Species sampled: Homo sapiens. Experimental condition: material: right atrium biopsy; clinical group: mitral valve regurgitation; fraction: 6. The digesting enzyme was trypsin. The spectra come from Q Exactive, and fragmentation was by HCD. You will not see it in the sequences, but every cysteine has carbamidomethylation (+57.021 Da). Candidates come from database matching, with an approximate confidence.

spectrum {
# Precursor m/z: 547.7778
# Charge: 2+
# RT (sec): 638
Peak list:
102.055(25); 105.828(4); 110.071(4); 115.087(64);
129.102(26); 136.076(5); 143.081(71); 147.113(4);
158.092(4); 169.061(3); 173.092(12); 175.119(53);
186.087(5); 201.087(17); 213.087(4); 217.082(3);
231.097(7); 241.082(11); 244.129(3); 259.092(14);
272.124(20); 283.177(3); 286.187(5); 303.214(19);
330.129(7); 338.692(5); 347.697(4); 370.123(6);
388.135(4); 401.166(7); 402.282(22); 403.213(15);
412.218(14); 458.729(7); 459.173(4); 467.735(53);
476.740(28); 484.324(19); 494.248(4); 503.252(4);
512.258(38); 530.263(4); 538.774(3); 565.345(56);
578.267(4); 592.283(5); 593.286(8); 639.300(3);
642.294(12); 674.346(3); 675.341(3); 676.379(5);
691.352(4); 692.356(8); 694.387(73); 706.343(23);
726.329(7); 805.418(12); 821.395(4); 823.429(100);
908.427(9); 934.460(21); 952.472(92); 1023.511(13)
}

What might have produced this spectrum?
1. AAQ[+0.9840]EEYVKR [0.99]

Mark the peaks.
102.06 [immonium E]; 115.09 [a2]; 136.08 [immonium Y]; 143.08 [b2]; 158.09 [y1-17]; 173.09 [int. AQ[+0.9840]-28]; 175.12 [y1]; 201.09 [int. AQ[+0.9840]]; 231.10 [int. Q[+0.9840]E-28]; 241.08 [int. Q[+0.9840]E-18]; 244.13 [a3]; 259.09 [int. Q[+0.9840]E]; 272.12 [b3]; 283.18 [y4(2+)]; 286.19 [y2-17]; 303.21 [y2]; 330.13 [int. AQ[+0.9840]E]; 338.69 [y5-18(2+)]; 347.70 [y5(2+)]; 370.12 [int. Q[+0.9840]EE-18]; 388.14 [int. Q[+0.9840]EE]; 401.17 [b4]; 402.28 [y3]; 403.21 [y6-18(2+)]; 412.22 [y6(2+)]; 459.17 [int. AQ[+0.9840]EE]; 467.74 [y7-18(2+)]; 476.74 [y7(2+)]; 503.25 [y8-18(2+)]; 512.26 [y8(2+)]; 538.77 [parent-18(2+)]; 565.35 [y4]; 676.38 [y5-18]; 694.39 [y5]; 805.42 [y6-18]; 823.43 [y6]; 934.46 [y7-18]; 952.47 [y7]; 1023.51 [y8]

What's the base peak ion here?
The m/z 823.429 peak is y6, meaning the last 6 residues (EEYVKR), charge 1+.